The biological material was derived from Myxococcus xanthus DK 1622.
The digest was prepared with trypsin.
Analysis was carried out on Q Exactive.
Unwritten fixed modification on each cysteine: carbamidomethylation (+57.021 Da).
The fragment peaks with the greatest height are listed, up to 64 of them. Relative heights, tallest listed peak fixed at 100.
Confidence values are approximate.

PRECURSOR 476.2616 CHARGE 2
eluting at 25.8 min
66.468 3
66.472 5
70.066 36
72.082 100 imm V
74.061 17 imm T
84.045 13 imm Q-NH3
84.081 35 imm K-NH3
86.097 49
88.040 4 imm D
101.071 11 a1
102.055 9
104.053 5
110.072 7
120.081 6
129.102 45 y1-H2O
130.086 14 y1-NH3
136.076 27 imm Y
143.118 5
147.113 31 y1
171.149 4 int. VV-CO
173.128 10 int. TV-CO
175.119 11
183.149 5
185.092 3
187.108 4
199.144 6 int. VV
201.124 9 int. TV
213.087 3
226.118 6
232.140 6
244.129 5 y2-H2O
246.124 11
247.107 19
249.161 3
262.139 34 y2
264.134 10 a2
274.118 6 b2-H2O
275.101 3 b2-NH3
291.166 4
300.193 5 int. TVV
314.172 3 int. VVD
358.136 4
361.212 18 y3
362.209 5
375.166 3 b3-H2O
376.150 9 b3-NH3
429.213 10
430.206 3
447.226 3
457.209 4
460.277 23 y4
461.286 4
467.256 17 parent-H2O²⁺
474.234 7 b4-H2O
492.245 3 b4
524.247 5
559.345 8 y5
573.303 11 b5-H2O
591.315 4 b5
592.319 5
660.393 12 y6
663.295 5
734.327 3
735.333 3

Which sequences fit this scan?
1. QYTVVVDK (confident)